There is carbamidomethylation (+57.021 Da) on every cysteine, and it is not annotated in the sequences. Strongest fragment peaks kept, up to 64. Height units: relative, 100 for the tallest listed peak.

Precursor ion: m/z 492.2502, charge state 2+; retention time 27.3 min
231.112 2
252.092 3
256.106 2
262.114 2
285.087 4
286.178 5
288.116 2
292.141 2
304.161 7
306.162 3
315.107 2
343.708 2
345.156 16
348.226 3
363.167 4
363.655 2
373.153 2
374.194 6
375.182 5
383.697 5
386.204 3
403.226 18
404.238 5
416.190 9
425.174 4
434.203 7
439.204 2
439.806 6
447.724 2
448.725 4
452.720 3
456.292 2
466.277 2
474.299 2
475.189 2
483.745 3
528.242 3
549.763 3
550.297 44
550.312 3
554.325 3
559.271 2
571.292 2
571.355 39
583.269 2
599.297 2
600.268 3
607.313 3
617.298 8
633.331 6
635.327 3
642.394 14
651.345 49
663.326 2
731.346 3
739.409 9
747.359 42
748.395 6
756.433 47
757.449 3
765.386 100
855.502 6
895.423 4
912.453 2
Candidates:
* AFNTFVER, probability 99%
Chemical formula: C45H66N12O13 | Calculated monoisotopic mass: 982.4872 Da | Error: -1.4 ppm | Share of listed intensity explained: 49% | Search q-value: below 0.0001 | Species: Caulobacter vibrioides | Cleavage: one end was not made by the enzyme | Order taken from the database: E7-R8
Ions assigned:
  765.386 y6+
  651.345 y5+
  550.297 y4+
  403.226 y3+
  345.156 int(FNT-H2O)
  416.190 b4-H2O+
  434.203 b4+
  304.161 y2+
  374.194 y6-H2O++
  633.331 y5-H2O+
  895.423 y7-NH3+
  363.167 int(FNT)
  386.204 y3-NH3+
  447.724 y7-H2O++
  912.453 y7+

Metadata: Organism of origin: Caulobacter vibrioides NA1000. Sample details: strain: NA1000; medium: PYE. The peptides come from proteins digested with trypsin. What were the spectra measured on? timsTOF Pro.